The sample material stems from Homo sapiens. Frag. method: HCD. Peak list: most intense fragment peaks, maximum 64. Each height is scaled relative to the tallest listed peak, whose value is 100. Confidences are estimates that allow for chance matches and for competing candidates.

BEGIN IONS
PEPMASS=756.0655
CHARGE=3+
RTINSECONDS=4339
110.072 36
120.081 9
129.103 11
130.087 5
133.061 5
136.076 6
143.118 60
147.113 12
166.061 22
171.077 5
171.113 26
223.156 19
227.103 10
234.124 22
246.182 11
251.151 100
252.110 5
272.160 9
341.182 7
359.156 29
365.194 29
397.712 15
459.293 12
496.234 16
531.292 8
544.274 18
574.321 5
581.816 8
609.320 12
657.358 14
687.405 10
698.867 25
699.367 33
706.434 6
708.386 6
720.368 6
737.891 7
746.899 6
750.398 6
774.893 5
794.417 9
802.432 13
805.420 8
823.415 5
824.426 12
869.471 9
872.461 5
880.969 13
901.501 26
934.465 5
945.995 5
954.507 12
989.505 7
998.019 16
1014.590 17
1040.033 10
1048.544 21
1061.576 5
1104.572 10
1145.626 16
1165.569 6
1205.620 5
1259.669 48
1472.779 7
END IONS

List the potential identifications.
GITSFLVDRDTPGLHIGKPEN (confidence 99%)

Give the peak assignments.
133.061 [y1], 359.156 [y3], 544.274 [y5], 657.358 [y6], 794.417 [y7], 397.712 [y7 2+], 1061.576 [y10], 531.292 [y10 2+], 581.816 [y11 2+], 774.893 [y14 2+], 824.426 [y15 2+], 880.969 [y16 2+], 998.019 [y18 2+], 1048.544 [y19 2+], 699.367 [y19 3+], 171.113 [b2], 272.160 [b3], 1104.572 [b10], 1205.620 [b11], 1472.779 [b14], 805.420 [b15 2+], 872.461 [y16-NH3 2+], 989.505 [y18-NH3 2+], 1040.033 [y19-NH3 2+], 341.182 [b4-H2O], 143.118 [a2], 750.398 [parent-NH3 3+], 223.156 [int. LH-CO], 227.103 [int. PE], 251.151 [int. LH], 110.072 [Imm-H], 120.081 [Imm-F]